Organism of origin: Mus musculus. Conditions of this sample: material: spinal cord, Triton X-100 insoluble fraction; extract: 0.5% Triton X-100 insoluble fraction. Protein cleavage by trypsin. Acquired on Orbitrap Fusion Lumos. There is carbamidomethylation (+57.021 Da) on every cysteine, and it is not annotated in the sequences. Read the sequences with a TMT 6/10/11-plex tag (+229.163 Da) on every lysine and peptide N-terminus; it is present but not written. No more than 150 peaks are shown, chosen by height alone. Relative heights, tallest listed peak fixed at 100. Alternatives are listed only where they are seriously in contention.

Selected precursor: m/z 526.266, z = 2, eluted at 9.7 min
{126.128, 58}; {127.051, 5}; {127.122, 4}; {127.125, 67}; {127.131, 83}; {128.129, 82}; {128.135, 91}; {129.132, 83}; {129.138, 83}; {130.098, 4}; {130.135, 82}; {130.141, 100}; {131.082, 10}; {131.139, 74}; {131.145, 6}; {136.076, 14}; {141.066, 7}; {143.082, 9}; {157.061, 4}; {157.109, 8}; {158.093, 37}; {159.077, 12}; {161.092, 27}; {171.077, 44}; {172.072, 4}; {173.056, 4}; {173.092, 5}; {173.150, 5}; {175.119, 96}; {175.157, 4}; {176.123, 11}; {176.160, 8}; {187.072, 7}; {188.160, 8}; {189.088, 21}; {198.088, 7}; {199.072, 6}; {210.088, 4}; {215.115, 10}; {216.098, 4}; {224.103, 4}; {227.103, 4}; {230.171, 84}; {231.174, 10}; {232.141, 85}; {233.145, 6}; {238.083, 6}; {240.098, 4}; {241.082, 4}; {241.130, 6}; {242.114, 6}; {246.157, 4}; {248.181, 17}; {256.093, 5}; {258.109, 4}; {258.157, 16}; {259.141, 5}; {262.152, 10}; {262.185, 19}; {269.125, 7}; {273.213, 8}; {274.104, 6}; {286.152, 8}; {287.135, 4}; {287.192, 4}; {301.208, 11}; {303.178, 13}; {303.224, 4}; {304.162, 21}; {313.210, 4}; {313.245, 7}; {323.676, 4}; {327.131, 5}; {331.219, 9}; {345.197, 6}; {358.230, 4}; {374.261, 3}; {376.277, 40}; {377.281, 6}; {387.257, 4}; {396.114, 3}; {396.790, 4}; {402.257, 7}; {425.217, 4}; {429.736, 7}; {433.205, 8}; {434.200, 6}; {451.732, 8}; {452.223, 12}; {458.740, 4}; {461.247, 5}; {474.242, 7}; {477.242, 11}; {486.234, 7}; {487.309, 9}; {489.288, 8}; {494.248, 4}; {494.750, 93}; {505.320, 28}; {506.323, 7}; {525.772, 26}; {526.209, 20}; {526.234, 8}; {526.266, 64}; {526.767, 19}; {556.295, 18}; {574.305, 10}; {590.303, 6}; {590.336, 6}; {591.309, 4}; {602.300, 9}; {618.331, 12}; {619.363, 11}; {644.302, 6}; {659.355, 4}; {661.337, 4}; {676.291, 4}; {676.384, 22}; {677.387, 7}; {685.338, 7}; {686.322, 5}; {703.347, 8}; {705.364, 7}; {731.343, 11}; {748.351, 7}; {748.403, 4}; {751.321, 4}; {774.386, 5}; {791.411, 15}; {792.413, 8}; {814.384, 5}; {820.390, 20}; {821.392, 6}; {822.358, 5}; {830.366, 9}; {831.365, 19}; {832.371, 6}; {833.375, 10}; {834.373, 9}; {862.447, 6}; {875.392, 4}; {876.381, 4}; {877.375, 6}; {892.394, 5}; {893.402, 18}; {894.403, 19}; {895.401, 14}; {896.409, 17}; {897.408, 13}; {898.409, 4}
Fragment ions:
y1: 175.12
y2: 232.14
y4: 434.20
y7: 751.32
b1: 301.21
b2: 402.26
b3: 489.29
b4: 618.33
b5: 705.36
b6: 820.39
y1-18: 157.11
y1-17: 158.09
y2-17: 215.12
a1: 273.21
a2: 374.26
a4: 590.34
p^2+: 526.27
intact tag: 230.17
tag reporter: 126.13
tag reporter: 127.12
tag reporter: 127.13
tag reporter: 127.13
tag reporter: 128.13
tag reporter: 128.14
tag reporter: 129.13
tag reporter: 129.14
tag reporter: 130.14
tag reporter: 130.14
tag reporter: 131.14
tag reporter: 131.15
y1 isotope: 176.12
intact tag isotope: 231.17
y2 isotope: 233.15
p^2+ isotope: 526.77
b6 isotope: 821.39
Best candidate: ATSESDGR (very strong, 99%)
Modifications: only the fixed ones
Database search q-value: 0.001
Protein: Oxysterol-binding protein-related protein 8 (Osbpl8, B9EJ86)
Residues: 247-254
Taxon: Mus musculus
Neutral mass: 1050.517 Da
Residues the ladder does not order: none